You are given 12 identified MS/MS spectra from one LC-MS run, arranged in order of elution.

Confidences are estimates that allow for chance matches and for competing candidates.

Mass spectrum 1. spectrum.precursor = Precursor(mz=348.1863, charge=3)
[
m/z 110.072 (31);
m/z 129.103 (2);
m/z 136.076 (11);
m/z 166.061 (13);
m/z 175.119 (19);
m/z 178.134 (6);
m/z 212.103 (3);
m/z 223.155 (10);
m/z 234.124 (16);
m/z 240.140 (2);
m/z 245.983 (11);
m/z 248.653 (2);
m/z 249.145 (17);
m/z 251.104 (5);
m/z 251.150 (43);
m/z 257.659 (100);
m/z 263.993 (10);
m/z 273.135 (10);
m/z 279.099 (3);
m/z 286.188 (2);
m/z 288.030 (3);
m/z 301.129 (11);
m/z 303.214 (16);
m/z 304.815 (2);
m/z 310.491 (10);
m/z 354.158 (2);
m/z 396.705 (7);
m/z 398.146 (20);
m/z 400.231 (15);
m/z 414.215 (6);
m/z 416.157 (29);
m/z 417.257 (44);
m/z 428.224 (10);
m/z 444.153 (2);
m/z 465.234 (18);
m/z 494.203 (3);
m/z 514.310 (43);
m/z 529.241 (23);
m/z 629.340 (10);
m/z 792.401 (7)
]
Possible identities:
- LHYDPNKR, probability 0.99
Mass error: +1.4 ppm
Share of listed intensity explained: 83%
Protein: Cyclin-dependent kinase 2 (CDK2, P24941)
Location: 267-274
Fragment ions: 110.072 Imm-H, 136.076 Imm-Y, 175.119 y1+, 212.103 PN internal, 223.155 a2+, 249.145 y4-NH3++, 251.104 YD-CO internal, 251.150 b2+, 257.659 y4++, 273.135 HY-CO internal, 279.099 YD internal, 286.188 y2-NH3+, 301.129 HY internal, 303.214 y2+, 310.491 y7+++, 396.705 y6++, 400.231 y3-NH3+, 414.215 b3+, 416.157 HYD internal, 417.257 y3+, 465.234 y7++, 514.310 y4+, 529.241 b4+, 629.340 y5+, 792.401 y6+

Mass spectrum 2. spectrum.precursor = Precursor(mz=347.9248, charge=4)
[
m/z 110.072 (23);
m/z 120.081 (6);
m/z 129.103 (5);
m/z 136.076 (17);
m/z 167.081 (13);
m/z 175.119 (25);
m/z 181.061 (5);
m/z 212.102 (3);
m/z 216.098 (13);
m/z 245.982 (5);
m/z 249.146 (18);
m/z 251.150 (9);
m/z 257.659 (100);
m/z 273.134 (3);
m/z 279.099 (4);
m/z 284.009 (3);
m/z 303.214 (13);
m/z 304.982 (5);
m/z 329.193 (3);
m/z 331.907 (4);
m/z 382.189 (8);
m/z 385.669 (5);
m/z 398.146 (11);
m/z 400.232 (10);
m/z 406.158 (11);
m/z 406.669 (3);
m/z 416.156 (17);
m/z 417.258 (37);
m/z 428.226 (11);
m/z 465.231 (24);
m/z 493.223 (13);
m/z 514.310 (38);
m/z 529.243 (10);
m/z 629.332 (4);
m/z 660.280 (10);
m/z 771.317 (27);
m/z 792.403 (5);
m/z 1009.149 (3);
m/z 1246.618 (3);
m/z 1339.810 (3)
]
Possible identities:
- SQMLHYDPNKR, probability 0.99
Mass error: +2.5 ppm
Share of listed intensity explained: 71%
Protein: Cyclin-dependent kinase 2 (CDK2, P24941)
Location: 264-274
Fragment ions: 110.072 Imm-H, 136.076 Imm-Y, 175.119 y1+, 212.102 PN internal, 216.098 b2+, 249.146 y4-NH3++, 251.150 LH internal, 257.659 y4++, 279.099 YD internal, 303.214 y2+, 382.189 MLH internal, 400.232 y3-NH3+, 416.156 HYD internal, 417.258 y3+, 465.231 y7++, 514.310 y4+, 529.243 LHYD internal, 629.332 y5+, 792.403 y6+

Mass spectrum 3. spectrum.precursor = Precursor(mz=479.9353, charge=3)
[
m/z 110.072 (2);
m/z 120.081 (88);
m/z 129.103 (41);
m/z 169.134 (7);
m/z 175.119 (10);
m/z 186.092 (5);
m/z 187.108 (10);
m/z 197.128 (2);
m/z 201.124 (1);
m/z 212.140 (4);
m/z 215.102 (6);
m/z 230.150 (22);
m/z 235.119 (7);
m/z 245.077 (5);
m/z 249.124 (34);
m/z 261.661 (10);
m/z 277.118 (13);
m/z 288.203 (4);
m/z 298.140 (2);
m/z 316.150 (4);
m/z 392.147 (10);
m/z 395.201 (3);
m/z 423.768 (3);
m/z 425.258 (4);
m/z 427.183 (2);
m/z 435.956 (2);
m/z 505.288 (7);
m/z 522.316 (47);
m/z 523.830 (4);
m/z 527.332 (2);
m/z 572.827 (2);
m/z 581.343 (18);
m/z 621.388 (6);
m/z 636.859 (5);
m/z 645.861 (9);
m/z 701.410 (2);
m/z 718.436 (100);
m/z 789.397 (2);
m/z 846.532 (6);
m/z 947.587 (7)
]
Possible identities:
- FQ(+0.98)DVTKPVPHLR, probability 0.99
Mass error: +4.5 ppm
Share of listed intensity explained: 89%
Protein: Cyclin-dependent kinase 2 (CDK2, P24941)
Location: 286-297
Fragment ions: 110.072 Imm-H, 120.081 Imm-F, 169.134 PV-CO internal, 175.119 y1+, 187.108 DV-CO internal, 197.128 PV internal, 201.124 VT internal, 212.140 TK-H2O internal, 215.102 DV internal, 230.150 TK internal, 235.119 PH internal, 245.077 Q(+0.98)D internal, 249.124 a2+, 261.661 y4++, 277.118 b2+, 288.203 y2+, 298.140 DVT-H2O internal, 316.150 DVT internal, 392.147 b3+, 423.768 y7++, 425.258 y3+, 505.288 y4-NH3+, 522.316 y4+, 523.830 y9++, 572.827 y10-NH3++, 581.343 y10++, 621.388 y5+, 636.859 y11-H2O++, 645.861 y11++, 701.410 y6-NH3+, 718.436 y6+, 846.532 y7+, 947.587 y8+

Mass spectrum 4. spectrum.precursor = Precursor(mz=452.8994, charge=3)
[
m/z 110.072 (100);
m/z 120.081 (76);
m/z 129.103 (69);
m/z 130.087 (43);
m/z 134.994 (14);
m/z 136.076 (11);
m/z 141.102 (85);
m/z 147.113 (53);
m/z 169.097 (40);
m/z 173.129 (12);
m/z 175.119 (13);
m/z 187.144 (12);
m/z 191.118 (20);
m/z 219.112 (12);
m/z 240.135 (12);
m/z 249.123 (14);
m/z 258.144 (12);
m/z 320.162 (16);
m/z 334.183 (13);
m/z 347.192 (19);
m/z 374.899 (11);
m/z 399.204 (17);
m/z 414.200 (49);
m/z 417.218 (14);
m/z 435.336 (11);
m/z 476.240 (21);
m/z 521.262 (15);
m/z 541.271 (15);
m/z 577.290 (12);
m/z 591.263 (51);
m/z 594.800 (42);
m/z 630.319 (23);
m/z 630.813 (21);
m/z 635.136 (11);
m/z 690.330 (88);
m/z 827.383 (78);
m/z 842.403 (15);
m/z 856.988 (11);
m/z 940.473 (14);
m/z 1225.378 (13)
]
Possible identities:
- PAFTIHVDEAEK, probability 0.99
Mass error: +3.1 ppm
Share of listed intensity explained: 85%
Protein: Cyclin-A2 (CCNA2, P20248)
Location: 97-108
Fragment ions: 110.072 Imm-H, 120.081 Imm-F, 129.103 y1-H2O+, 130.087 y1-NH3+, 141.102 a2+, 147.113 y1+, 169.097 b2+, 191.118 AF-CO internal, 219.112 AF internal, 249.123 FT internal, 258.144 y2-H2O+, 320.162 AFT internal, 334.183 b6++, 347.192 y3+, 399.204 b4-H2O+, 414.200 y7++, 417.218 b4+, 476.240 y4+, 521.262 y9++, 541.271 b10++, 591.263 y5+, 594.800 y10++, 630.319 y11++, 690.330 y6+, 827.383 y7+, 940.473 y8+

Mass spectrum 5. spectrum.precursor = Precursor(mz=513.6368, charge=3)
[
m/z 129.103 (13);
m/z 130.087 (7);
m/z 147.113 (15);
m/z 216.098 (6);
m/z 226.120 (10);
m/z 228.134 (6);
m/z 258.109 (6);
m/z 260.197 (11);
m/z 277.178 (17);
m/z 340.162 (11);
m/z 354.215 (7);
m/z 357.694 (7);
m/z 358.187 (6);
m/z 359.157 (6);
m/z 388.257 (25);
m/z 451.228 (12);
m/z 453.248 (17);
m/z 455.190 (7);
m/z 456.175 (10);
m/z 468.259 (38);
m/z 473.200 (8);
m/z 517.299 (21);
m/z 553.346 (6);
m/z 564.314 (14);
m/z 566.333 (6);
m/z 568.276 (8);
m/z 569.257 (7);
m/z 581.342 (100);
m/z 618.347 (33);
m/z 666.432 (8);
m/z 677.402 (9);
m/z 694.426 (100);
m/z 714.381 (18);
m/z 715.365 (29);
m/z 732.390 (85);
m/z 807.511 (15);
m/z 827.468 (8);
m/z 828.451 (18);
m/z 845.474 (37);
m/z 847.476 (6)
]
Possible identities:
- KPQNLLINTEGAIK, probability 0.99
Mass error: +3.8 ppm
Share of listed intensity explained: 92%
Protein: Cyclin-dependent kinase 2 (CDK2, P24941)
Location: 129-142
Fragment ions: 129.103 y1-H2O+, 130.087 y1-NH3+, 147.113 y1+, 216.098 NT internal, 226.120 b4-NH3++, 228.134 NL internal, 258.109 EGA internal, 260.197 y2+, 340.162 PQN internal, 354.215 b3+, 357.694 y7-H2O++, 358.187 y7-NH3++, 359.157 TEGA internal, 388.257 y4+, 451.228 b4-NH3+, 453.248 PQNL internal, 468.259 b4+, 517.299 y5+, 553.346 a5+, 564.314 b5-NH3+, 566.333 PQNLL internal, 581.342 b5+, 618.347 y6+, 666.432 a6+, 677.402 b6-NH3+, 694.426 b6+, 714.381 y7-H2O+, 715.365 y7-NH3+, 732.390 y7+, 807.511 b7+, 827.468 y8-H2O+, 828.451 y8-NH3+, 845.474 y8+

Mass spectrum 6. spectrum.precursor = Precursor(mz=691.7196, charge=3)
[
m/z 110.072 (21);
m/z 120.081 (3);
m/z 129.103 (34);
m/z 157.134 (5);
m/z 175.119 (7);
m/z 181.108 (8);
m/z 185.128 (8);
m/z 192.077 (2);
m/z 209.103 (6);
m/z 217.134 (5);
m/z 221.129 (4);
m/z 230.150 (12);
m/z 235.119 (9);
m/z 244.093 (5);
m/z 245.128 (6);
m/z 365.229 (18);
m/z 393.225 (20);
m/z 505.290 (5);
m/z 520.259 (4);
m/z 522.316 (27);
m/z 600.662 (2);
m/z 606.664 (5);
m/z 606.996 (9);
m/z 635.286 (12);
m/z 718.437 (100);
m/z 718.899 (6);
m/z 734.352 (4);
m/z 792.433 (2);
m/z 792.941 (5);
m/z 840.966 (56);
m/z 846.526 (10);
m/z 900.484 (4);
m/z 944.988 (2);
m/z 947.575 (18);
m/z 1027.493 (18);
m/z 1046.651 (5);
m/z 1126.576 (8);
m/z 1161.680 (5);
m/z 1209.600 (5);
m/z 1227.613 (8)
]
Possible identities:
- ALAHPFFQDVTKPVPHLR, probability 0.99
Mass error: +2.4 ppm
Share of listed intensity explained: 90%
Protein: Cyclin-dependent kinase 2 (CDK2, P24941)
Location: 280-297
Fragment ions: 110.072 Imm-H, 120.081 Imm-F, 157.134 a2+, 175.119 y1+, 181.108 AH-CO internal, 185.128 b2+, 209.103 AH internal, 217.134 PF-CO internal, 230.150 TK internal, 235.119 HP internal, 244.093 QD internal, 245.128 PF internal, 365.229 a4+, 393.225 b4+, 505.290 y4-NH3+, 520.259 PFFQ internal, 522.316 y4+, 606.664 y15+++, 606.996 y15+++ iso1, 635.286 PFFQD internal, 718.437 y6+, 718.899 y12++, 734.352 PFFQDV internal, 792.433 y13++, 840.966 y14++, 846.526 y7+, 900.484 y15-H2O++, 947.575 y8+, 1027.493 b9+, 1046.651 y9+, 1126.576 b10+, 1161.680 y10+, 1209.600 b11-H2O+, 1227.613 b11+

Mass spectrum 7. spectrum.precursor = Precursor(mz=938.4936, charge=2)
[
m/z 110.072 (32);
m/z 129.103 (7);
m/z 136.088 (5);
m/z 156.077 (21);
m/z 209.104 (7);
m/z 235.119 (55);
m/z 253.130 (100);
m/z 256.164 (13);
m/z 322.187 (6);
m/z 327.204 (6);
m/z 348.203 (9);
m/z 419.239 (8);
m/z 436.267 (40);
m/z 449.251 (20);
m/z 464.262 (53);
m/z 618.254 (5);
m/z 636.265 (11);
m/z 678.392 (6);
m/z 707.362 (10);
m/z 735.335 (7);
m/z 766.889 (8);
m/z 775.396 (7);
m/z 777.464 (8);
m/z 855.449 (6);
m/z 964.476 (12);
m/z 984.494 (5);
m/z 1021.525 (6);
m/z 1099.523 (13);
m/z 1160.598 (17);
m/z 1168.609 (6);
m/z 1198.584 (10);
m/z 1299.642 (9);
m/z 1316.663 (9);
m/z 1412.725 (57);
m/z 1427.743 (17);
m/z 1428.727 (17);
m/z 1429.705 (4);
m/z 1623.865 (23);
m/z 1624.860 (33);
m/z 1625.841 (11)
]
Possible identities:
- AALAHPFFQ(+0.98)DVTKPVPH, probability 0.99
Mass error: +2.5 ppm
Share of listed intensity explained: 85%
Protein: Cyclin-dependent kinase 2 (CDK2, P24941)
Location: 279-295
Fragment ions: 110.072 Imm-H, 156.077 y1+, 209.104 AH internal, 235.119 y2-H2O+, 253.130 y2+, 256.164 b3+, 322.187 LAH internal, 327.204 b4+, 419.239 LAHP internal, 436.267 a5+, 449.251 y4+, 464.262 b5+, 636.265 PFFQ(+0.98)D internal, 678.392 y6+, 735.335 PFFQ(+0.98)DV internal, 766.889 y13-NH3++, 775.396 y13++, 777.464 y7+, 855.449 b8+, 984.494 b9+, 1021.525 y9+, 1099.523 b10+, 1168.609 y10+, 1198.584 b11+, 1299.642 b12+, 1412.725 y12+, 1427.743 b13+, 1623.865 b15+, 1624.860 b15+ iso1

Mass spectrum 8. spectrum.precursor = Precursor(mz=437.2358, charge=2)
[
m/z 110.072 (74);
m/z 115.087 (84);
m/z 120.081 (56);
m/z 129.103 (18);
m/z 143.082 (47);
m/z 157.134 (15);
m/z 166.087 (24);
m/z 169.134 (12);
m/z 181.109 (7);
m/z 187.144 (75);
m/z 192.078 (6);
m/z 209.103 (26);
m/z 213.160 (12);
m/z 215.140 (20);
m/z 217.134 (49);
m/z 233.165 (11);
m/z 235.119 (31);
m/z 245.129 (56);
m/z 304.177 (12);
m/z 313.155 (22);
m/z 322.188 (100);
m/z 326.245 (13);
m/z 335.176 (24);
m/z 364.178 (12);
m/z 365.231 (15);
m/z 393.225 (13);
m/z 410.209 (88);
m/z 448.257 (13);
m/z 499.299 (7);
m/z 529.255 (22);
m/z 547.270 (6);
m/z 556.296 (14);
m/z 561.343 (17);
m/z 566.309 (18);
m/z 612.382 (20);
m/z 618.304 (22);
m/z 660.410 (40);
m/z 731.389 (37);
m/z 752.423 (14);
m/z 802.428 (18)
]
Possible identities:
- AALAHPFF, probability 0.99
Mass error: +2.9 ppm
Share of listed intensity explained: 67%
Protein: Cyclin-dependent kinase 2 (CDK2, P24941)
Location: 279-286
Fragment ions: 110.072 Imm-H, 115.087 a2+, 120.081 Imm-F, 143.082 b2+, 166.087 y1+, 181.109 AH-CO internal, 209.103 AH internal, 217.134 PF-CO internal, 235.119 HP internal, 245.129 PF internal, 313.155 y2+, 322.188 LAH internal, 393.225 ALAH internal, 410.209 y3+, 529.255 y4-H2O+, 547.270 y4+, 618.304 y5+, 731.389 y6+, 802.428 y7+

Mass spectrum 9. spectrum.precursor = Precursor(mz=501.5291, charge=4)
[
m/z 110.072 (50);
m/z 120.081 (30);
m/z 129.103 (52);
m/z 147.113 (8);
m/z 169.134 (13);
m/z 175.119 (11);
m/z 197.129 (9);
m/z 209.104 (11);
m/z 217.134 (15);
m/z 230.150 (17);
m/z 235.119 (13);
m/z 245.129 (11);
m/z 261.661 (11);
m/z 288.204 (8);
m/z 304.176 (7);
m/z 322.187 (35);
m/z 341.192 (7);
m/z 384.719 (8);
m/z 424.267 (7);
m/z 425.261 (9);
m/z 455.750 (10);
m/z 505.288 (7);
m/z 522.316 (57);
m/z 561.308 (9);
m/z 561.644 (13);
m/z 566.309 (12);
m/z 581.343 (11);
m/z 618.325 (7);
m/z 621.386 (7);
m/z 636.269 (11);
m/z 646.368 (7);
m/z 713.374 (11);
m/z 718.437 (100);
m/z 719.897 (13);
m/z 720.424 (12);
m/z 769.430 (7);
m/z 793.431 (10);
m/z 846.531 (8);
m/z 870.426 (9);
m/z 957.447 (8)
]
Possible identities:
- LAHPFFQ(+0.98)DVTKPVPHLR, probability 0.98
Mass error: +4.2 ppm
Share of listed intensity explained: 76%
Protein: Cyclin-dependent kinase 2 (CDK2, P24941)
Location: 281-297
Fragment ions: 110.072 Imm-H, 120.081 Imm-F, 169.134 PV-CO internal, 175.119 y1+, 197.129 PV internal, 209.104 AH internal, 217.134 PF-CO internal, 230.150 TK internal, 235.119 HP internal, 245.129 PF internal, 261.661 y4++, 288.204 y2+, 304.176 b3-H2O+, 322.187 b3+, 425.261 y3+, 505.288 y4-NH3+, 522.316 y4+, 561.308 y14+++, 561.644 y14+++ iso1, 566.309 b5+, 581.343 y10++, 621.386 y5+, 636.269 PFFQ(+0.98)D internal, 713.374 b6+, 718.437 y6+, 846.531 y7+, 957.447 b8+

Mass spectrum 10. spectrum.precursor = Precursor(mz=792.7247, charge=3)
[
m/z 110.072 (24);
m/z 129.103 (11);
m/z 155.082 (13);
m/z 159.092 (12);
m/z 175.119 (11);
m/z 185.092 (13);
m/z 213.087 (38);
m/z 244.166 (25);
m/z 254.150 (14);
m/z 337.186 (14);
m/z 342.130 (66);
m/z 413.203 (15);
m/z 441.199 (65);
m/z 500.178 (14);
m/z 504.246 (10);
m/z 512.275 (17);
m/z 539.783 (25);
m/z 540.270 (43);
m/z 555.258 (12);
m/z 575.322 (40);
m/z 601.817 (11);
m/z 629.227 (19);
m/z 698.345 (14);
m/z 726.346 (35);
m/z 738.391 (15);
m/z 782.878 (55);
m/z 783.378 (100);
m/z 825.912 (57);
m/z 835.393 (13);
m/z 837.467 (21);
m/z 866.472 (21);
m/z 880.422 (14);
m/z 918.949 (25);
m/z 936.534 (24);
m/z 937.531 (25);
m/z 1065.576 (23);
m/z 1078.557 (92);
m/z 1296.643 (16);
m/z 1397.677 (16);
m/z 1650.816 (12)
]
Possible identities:
- PDEVVWPGVTSMPDYKPSFPK, probability 0.99
Mass error: +0.6 ppm
Share of listed intensity explained: 62%
Protein: Cyclin-dependent kinase 2 (CDK2, P24941)
Location: 222-242
Fragment ions: 129.103 y1-H2O+, 155.082 PG internal, 159.092 Imm-W, 185.092 a2+, 213.087 b2+, 244.166 y2+, 254.150 PGV internal, 342.130 b3+, 413.203 a4+, 441.199 b4+, 504.246 PDYK internal, 512.275 a5+, 539.783 y9++, 540.270 b5+, 575.322 y5+, 726.346 b6+, 825.912 y15++, 866.472 y7+, 880.422 b8+, 918.949 y16++, 1078.557 y9+, 1397.677 y12+, 1650.816 y15+

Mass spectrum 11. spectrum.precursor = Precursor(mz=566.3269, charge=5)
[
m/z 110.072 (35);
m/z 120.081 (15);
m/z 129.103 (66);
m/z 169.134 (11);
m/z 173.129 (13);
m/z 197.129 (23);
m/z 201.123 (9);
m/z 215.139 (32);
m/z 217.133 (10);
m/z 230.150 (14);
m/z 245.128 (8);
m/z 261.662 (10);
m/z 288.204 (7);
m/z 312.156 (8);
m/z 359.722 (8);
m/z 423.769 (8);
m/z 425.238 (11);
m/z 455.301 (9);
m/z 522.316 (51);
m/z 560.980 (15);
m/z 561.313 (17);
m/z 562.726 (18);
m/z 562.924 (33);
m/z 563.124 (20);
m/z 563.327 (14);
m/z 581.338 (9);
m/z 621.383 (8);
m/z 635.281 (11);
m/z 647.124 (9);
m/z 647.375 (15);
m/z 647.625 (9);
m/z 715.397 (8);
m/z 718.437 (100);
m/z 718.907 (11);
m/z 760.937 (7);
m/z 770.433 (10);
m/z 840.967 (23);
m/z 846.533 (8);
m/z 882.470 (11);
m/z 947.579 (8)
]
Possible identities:
- KRISAKAALAHPFFQDVTKPVPHLR, probability 0.90
Mass error: -5.4 ppm
Share of listed intensity explained: 74%
Protein: Cyclin-dependent kinase 2 (CDK2, P24941)
Location: 273-297
Fragment ions: 110.072 Imm-H, 120.081 Imm-F, 169.134 PV-CO internal, 173.129 IS-CO internal, 197.129 PV internal, 201.123 IS internal, 217.133 PF-CO internal, 230.150 TK internal, 245.128 PF internal, 261.662 y4++, 288.204 y2+, 359.722 y6++, 423.769 y7++, 522.316 y4+, 560.980 y14+++, 561.313 y14+++ iso1, 562.726 prec-H2O^5, 562.924 prec-NH3^5, 563.124 prec-NH3^5 iso1, 563.327 prec-NH3^5 iso2, 581.338 y10++, 621.383 y5+, 635.281 PFFQD internal, 715.397 y19+++, 718.437 y6+, 718.907 y12++, 840.967 y14++, 846.533 y7+, 947.579 y8+

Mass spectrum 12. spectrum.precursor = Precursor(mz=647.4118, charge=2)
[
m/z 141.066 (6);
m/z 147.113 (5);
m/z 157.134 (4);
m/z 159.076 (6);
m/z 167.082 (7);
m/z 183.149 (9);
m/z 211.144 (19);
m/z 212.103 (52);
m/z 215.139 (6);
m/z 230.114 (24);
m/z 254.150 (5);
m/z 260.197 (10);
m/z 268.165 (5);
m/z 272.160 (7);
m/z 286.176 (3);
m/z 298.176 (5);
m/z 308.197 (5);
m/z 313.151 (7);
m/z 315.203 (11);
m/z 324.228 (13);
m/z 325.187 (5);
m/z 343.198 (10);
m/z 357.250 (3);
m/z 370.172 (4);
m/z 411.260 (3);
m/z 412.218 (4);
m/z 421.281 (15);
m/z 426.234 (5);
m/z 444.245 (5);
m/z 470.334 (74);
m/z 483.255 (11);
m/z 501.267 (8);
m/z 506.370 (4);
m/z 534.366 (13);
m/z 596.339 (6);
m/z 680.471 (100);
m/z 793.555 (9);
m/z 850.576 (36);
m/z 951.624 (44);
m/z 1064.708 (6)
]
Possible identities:
- ASALTGIPLPLIK, probability 0.99
Mass error: +1.8 ppm
Share of listed intensity explained: 92%
Protein: Cyclin-dependent kinase 2 (CDK2, P24941)
Location: 93-105
Fragment ions: 141.066 b2-H2O+, 147.113 y1+, 159.076 b2+, 183.149 IP-CO internal, 211.144 IP internal, 212.103 b3-H2O+, 215.139 LT internal, 230.114 b3+, 254.150 SAL-H2O internal, 260.197 y2+, 268.165 GIP internal, 272.160 SAL internal, 286.176 ALT internal, 308.197 PLP internal, 315.203 a4+, 324.228 IPL internal, 325.187 b4-H2O+, 343.198 b4+, 421.281 IPLP internal, 426.234 b5-H2O+, 444.245 b5+, 470.334 y4+, 483.255 b6-H2O+, 501.267 b6+, 534.366 PLPLI internal, 596.339 b7-H2O+, 680.471 y6+, 793.555 y7+, 850.576 y8+, 951.624 y9+, 1064.708 y10+

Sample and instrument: The specimen is from Homo sapiens. The data were collected using HCD fragmentation.